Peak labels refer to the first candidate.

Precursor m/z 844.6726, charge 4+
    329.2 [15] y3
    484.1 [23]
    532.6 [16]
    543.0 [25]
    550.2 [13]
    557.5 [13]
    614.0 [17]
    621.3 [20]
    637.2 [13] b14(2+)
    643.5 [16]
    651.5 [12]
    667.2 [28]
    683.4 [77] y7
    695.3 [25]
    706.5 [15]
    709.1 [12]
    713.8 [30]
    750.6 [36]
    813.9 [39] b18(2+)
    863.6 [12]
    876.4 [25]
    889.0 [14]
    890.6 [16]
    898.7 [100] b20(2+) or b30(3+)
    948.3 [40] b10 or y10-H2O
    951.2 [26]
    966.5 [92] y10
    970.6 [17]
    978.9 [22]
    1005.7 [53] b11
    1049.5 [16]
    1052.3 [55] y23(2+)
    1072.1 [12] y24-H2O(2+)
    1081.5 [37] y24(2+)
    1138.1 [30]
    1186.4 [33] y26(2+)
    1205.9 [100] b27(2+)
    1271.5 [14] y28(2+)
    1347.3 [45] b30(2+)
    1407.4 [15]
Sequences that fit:
1. DGPRGPTGPIGP[Oxidation]PGPAGQP[Oxidation]GDKGEGGAP[Oxidation]GLP[Oxidation]GIAGPR (long shot, 35%)
Observed mass: 3374.661 Da

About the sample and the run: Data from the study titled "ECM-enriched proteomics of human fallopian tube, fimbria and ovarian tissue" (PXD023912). organism=Homo sapiens. The sample was digested using trypsin. Recorded on Q Exactive. Fragment tolerance: 0.5 m/z.